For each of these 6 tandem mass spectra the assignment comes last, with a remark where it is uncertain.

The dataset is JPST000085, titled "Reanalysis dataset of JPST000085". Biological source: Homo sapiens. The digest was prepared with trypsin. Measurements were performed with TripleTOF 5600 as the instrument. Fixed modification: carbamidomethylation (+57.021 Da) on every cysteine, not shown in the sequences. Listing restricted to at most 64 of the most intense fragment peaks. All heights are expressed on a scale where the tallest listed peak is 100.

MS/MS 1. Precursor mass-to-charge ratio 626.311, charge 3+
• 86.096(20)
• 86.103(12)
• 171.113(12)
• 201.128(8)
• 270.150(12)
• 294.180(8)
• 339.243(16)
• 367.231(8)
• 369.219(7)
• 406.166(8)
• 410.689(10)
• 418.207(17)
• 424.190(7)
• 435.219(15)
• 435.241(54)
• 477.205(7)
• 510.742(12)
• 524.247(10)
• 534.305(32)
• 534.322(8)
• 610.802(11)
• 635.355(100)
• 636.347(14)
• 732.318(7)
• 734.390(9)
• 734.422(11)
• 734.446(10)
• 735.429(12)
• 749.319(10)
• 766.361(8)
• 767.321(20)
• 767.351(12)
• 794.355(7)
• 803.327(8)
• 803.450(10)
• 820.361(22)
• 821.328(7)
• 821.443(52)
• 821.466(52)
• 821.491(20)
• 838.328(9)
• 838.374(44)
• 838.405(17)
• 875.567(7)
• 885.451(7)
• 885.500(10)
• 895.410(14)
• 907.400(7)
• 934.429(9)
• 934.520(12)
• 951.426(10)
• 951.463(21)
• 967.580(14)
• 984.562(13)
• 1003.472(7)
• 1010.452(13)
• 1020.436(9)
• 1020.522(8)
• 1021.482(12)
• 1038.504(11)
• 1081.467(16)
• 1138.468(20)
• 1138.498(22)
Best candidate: unknown

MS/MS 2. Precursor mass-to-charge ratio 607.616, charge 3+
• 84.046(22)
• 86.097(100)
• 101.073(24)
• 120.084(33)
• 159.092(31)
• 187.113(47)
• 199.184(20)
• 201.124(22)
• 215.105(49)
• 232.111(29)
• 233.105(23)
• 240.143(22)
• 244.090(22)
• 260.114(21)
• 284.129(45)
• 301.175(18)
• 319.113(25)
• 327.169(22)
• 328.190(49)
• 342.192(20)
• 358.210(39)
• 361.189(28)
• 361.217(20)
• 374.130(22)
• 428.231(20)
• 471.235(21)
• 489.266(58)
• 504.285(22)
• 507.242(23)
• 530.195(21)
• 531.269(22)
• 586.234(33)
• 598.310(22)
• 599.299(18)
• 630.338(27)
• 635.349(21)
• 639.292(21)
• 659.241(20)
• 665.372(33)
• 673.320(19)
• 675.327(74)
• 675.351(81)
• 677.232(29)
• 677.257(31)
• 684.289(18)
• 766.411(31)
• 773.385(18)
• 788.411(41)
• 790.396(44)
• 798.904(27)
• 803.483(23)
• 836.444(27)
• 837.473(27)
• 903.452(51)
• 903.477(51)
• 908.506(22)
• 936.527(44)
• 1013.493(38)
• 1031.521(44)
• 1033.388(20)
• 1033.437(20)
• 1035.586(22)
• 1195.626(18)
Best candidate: unknown

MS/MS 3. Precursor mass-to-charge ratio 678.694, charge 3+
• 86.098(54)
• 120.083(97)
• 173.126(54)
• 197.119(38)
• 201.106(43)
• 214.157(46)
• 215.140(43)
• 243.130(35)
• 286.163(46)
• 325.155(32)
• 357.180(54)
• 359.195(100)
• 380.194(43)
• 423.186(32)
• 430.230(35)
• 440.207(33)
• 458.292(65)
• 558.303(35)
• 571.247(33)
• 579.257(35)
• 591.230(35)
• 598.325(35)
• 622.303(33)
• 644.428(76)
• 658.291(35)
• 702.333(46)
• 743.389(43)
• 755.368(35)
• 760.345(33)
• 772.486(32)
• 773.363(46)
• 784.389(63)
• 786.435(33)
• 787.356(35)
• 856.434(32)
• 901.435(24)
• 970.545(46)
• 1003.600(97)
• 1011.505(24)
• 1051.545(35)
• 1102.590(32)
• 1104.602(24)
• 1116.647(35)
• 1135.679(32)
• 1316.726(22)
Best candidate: IENLTEEAFNTQVTALIK, 60%
Annotation: 644.428 is y6, 772.486 is y7, 243.130 is b2, 357.180 is b3, 970.545 is y9-NH3, 1116.647 is y10-H2O, 1316.726 is y12-H2O, 215.140 is a2, 430.230 is internal-TQVT, 86.098 is imm(L/I), 120.083 is imm(F)

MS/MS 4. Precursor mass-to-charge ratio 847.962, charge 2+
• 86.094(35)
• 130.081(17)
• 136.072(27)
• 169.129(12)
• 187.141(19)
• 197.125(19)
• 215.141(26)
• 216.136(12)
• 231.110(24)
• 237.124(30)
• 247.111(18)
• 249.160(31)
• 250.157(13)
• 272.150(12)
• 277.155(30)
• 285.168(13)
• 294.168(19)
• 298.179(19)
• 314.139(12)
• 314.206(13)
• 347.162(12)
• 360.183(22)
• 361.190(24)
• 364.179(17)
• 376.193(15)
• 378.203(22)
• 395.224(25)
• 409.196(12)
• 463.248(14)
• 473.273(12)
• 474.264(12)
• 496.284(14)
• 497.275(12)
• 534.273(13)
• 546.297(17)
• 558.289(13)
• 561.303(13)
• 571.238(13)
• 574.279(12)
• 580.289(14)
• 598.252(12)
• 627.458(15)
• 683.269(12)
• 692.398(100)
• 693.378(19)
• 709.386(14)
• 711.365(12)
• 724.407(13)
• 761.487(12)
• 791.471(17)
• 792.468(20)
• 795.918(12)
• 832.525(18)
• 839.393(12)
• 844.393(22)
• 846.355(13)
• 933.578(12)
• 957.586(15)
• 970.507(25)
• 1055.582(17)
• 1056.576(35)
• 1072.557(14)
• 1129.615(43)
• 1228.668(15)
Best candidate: unidentified

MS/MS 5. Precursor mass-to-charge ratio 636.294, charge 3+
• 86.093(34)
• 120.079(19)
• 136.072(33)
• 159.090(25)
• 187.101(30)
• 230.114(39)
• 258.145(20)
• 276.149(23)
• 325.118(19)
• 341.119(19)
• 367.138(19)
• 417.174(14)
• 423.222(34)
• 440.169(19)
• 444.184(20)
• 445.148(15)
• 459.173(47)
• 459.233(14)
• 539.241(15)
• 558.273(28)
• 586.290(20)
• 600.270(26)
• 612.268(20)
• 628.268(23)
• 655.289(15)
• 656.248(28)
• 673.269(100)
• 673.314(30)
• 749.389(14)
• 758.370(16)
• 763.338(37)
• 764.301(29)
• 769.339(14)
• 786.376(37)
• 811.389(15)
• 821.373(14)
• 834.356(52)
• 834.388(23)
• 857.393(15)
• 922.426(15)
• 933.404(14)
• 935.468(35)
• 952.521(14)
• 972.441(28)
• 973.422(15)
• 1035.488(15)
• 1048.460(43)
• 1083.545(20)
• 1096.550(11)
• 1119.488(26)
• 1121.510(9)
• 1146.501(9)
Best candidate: no confident match

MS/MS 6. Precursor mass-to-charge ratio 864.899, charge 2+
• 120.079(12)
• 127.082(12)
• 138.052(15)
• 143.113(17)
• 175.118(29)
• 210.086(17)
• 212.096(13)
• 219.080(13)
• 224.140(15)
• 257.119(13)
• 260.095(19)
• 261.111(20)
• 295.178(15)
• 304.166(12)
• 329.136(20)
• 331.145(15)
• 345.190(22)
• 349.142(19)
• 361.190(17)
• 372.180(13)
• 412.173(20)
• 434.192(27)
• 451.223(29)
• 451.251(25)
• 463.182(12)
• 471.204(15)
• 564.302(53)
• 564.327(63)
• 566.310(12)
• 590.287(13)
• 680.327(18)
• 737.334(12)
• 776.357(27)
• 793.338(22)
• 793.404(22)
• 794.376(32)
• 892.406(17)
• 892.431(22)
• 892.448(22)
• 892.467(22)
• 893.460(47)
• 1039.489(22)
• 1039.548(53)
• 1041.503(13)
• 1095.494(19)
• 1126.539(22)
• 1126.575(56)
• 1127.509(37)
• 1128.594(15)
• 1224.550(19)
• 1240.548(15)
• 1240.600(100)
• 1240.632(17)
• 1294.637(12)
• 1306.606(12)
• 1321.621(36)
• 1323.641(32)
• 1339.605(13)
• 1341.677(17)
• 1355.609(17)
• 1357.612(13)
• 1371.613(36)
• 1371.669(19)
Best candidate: RNTYVCSERTTADR, 35%
Annotation: 175.118 is y1, 361.190 is y3, 1095.494 is y9, 1357.612 is y11, 794.376 is b6, 1339.605 is y11-H2O, 776.357 is b6-H2O